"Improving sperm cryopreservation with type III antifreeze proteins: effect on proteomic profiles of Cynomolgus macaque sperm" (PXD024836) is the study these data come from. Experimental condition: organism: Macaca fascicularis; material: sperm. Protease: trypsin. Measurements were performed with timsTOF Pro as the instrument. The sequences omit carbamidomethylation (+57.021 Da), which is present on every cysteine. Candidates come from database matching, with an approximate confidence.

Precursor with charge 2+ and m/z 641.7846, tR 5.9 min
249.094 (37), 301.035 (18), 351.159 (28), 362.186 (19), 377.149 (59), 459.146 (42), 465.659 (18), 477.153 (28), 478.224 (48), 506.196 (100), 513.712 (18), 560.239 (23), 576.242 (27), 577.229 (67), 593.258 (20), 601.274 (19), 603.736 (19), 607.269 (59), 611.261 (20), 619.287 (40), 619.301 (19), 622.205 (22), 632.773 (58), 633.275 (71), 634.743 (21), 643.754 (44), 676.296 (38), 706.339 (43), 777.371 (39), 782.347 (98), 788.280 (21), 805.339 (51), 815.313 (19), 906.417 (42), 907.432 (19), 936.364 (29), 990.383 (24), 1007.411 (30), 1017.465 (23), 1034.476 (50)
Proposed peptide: (-18.01)-EHQEAVEMAEK
P(correct): 0.65
Also possible: nothing close
Neutral mass: 1281.555 Da
Fragment annotation:
249.094 37 b2
301.035 18 unknown
351.159 28 unknown
362.186 19 unknown
377.149 59 b3
459.146 42 unknown
465.659 18 unknown
477.153 28 unknown
478.224 48 y4
506.196 100 b4
513.712 18 unknown
560.239 23 unknown
576.242 27 unknown
577.229 67 b5
593.258 20 unknown
601.274 19 unknown
603.736 19 unknown
607.269 59 y5
611.261 20 unknown
619.287 40 unknown
619.301 19 unknown
622.205 22 unknown
632.773 58 parent-H2O^2+
633.275 71 parent-NH3^2+
634.743 21 unknown
643.754 44 unknown
676.296 38 b6
706.339 43 y6
777.371 39 y7
782.347 98 unknown
788.280 21 unknown
805.339 51 b7
815.313 19 unknown
906.417 42 y8
907.432 19 unknown
936.364 29 b8
990.383 24 b9-NH3
1007.411 30 b9
1017.465 23 y9-NH3
1034.476 50 y9